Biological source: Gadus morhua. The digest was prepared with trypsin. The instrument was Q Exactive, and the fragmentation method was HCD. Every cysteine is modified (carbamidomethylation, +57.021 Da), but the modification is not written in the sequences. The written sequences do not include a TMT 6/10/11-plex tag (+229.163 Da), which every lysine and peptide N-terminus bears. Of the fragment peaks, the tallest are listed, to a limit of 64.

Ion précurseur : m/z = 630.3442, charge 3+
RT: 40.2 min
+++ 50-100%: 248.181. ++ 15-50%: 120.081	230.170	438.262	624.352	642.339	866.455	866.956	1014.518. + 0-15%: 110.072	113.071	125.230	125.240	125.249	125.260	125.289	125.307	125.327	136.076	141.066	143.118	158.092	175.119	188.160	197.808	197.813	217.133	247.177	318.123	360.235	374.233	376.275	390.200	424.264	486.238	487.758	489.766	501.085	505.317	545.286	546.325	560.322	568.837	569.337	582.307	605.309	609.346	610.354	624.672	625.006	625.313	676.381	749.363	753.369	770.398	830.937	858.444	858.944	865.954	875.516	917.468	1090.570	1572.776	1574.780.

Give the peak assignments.
175.119 is y1 | 545.286 is y4 | 642.339 is y5 | 770.398 is y6 | 917.468 is y7 | 1014.518 is y8 | 390.200 is b1 | 374.233 is b2++ | 875.516 is b3 | 438.262 is b3++ | 560.322 is b5++ | 624.352 is b6++ | 158.092 is y1-NH3 | 318.123 is y2-NH3 | 625.313 is y5-NH3 | 753.369 is y6-NH3 | 624.672 is p-NH3+++ | 120.081 is imm(F) | 230.170 is cleaved tag | 625.006 is p-NH3+++ M+1

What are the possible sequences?
1) CKQPFQPPLCR, 0.90

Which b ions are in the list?
b1, b2, b3, b5 and b6.

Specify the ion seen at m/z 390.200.
The m/z 390.200 peak is b1, meaning the first residue (C), charge 1+.

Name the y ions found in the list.
y1, y4, y5, y6, y7 and y8.